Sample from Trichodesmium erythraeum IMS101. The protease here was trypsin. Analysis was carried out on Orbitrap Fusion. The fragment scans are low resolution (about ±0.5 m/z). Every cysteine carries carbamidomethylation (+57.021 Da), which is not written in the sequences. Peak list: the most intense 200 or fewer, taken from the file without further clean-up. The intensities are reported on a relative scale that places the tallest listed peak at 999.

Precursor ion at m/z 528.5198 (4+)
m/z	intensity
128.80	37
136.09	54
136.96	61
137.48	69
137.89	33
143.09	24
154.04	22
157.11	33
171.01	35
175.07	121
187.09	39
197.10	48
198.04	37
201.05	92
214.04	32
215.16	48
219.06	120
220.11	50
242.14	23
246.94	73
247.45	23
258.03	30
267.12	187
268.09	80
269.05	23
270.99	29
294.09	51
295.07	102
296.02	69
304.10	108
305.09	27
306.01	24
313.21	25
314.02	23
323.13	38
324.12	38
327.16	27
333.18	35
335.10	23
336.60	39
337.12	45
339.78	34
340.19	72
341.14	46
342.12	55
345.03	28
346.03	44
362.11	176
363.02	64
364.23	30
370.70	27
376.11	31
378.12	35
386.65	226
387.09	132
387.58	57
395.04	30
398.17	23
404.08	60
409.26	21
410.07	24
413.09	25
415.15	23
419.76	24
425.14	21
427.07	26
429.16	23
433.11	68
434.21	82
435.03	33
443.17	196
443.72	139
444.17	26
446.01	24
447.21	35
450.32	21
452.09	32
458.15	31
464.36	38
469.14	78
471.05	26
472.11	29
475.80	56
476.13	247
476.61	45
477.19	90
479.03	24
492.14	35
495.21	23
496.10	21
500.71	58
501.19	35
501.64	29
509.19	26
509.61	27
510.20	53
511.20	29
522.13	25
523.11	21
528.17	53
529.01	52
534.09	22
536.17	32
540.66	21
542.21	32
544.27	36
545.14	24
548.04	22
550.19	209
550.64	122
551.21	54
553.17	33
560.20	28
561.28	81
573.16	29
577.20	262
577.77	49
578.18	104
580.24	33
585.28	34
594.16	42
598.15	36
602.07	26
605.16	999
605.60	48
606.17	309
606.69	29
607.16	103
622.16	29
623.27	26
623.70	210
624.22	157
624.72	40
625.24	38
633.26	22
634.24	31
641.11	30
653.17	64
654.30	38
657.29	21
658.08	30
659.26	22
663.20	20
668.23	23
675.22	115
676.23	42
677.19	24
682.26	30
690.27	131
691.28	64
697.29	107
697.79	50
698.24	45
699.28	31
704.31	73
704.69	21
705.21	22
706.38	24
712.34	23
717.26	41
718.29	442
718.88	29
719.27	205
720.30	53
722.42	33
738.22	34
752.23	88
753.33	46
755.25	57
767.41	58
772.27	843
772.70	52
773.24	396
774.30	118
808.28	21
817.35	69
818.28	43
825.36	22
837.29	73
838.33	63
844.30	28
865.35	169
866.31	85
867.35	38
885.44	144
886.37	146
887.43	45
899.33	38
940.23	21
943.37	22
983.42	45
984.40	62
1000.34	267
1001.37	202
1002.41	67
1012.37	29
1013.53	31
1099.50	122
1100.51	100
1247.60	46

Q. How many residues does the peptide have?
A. Peptide length = 17 residues.

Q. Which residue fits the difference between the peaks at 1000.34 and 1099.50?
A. The two peaks differ by 99.16; this matches valine (V), residue mass 99.07.

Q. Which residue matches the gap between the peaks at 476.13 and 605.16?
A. They sit 129.03 apart, and that matches glutamate (E) (residue mass 129.04).

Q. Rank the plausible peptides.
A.
#1 GRFDEIFFVDLPNKEER 99%

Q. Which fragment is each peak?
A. 175.07 = y1, 214.04 = b2, 304.10 = y2, 386.65 = y6++, 443.17 = y7++, 476.13 = b4, 550.19 = y9++, 561.28 = y4, 577.20 = a5, 605.16 = b5, 623.70 = y10++, 675.22 = y5, 676.23 = y5 isotope, 690.27 = a6, 697.29 = y11++, 718.29 = b6, 772.27 = y6, 865.35 = b7, 866.31 = b7 isotope, 885.44 = y7, 1000.34 = y8, 1001.37 = y8 isotope, 1012.37 = b8, 1099.50 = y9, 1100.51 = y9 isotope

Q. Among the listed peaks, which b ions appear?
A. b2, b4, b5, b6, b7 and b8.

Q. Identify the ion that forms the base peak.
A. The annotation at m/z 605.16 is b5, which stands for the first 5 residues (GRFDE), charge 1+.

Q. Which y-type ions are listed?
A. y1, y2, y4, y5, y6, y7, y8, y9, y10 and y11.

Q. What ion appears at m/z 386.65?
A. The ion y6++ gives the peak at m/z 386.65; it corresponds to the last 6 residues (PNKEER), charge 2+.